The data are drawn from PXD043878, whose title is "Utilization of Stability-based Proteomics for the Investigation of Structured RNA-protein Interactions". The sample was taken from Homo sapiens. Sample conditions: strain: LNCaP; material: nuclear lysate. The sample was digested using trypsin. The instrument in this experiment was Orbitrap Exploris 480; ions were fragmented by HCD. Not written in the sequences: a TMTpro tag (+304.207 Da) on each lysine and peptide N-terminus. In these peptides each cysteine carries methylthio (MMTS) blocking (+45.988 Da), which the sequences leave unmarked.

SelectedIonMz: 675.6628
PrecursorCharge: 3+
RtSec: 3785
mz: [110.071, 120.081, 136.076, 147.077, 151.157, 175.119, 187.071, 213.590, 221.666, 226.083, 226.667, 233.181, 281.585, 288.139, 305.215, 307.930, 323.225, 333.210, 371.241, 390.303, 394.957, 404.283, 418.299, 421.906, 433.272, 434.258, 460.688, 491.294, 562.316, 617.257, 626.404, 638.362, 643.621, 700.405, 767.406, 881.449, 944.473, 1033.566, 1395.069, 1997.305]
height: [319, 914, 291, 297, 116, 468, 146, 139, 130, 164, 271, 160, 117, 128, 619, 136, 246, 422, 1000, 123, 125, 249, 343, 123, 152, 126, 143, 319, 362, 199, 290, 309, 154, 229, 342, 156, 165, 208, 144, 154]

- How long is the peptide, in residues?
  A total of 14 residues.

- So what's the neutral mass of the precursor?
  First m/z − 1.00728, then × 3: 2023.967 Da.

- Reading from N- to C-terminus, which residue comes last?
  Arginine, symbol R.

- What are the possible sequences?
  WFENAEEDLTDPVR
How sure: 99%

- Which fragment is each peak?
  y3 at 371.241, F immonium at 120.081, whole tag at 305.215, y1 at 175.119, b3 at 767.406, b1 at 491.294, b2 at 638.362, y6 at 700.405, y8 at 944.473, b4 at 881.449

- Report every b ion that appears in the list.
  b1, b2, b3 and b4.

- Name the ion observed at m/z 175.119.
  The peak at m/z 175.119 belongs to y1, i.e. the last residue (R), charge 1+.

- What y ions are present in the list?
  y1, y3, y6 and y8.

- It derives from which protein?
  Spectrin alpha chain, non-erythrocytic 1 (SPTAN1, Q13813), residues 2106 to 2119.